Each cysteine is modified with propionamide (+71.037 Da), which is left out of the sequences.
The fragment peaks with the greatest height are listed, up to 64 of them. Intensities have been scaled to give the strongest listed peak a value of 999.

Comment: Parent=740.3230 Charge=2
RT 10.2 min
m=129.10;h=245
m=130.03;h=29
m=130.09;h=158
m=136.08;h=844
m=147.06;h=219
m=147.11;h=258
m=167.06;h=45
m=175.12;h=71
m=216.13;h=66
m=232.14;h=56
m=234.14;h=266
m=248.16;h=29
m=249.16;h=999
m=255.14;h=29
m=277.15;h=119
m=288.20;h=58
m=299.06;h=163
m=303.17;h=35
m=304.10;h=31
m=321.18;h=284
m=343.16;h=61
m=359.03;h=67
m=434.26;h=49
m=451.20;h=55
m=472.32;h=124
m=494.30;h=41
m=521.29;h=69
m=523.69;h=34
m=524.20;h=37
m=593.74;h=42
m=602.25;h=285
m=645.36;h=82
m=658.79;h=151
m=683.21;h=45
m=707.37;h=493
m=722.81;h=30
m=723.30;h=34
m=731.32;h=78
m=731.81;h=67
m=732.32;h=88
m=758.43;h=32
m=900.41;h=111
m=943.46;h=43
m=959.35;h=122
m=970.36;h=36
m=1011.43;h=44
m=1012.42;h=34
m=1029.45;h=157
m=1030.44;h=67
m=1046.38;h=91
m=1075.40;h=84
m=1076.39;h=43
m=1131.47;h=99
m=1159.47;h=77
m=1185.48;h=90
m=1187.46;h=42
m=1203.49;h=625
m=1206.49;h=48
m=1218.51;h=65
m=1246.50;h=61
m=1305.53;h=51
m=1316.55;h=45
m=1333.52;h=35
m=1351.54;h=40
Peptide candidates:
- YICENQDSISSK + a sodium ion in place of a proton (+21.982 Da) (site open) (90%)
From protein: Albumin (ALB, P02768)
Residues: 287-298
Neutral mass: 1478.631 Da
Explained peaks: 147.11 is y1 +K | 234.14 is y2 +S | 321.18 is y3 +S | 434.26 is y4 +I | 521.29 is y5 +S | 900.41 is y8 +NQD[Cation:Na] | 1029.45 is y9 +E | 1203.49 is y10 +C | 602.25 is y10^2+ | 658.79 is y11^2+ +I | 277.15 is b2 +YI | 451.20 is b3 +C | 959.35 is b7 | 1046.38 is b8 +S | 1159.47 is b9 +I | 1246.50 is b10 +S | 1333.52 is b11 +S | 129.10 is y1-18 | 130.09 is y1-17 | 216.13 is y2-18 | 303.17 is y3-18 | 1011.43 is y9-18 | 1012.42 is y9-17 | 1185.48 is y10-18 | 593.74 is y10-17^2+ | 249.16 is a2 | 1131.47 is a9 | 1218.51 is a10 | 731.32 is parent-18^2+ | 731.81 is parent-17^2+ | 304.10 is int(CE) | 136.08 is Y immonium | 732.32 is parent-17^2+ iso1

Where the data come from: Sample organism: Homo sapiens. The sample: material: cerebral thrombus; clinical group: acute ischemic stroke with large vessel occlusion; treatment: mechanical thrombectomy; extract: gel portion 130-40 kDa, in-gel tryptic digest. The digestion used trypsin. MS/MS on Q Exactive, fragmentation by HCD.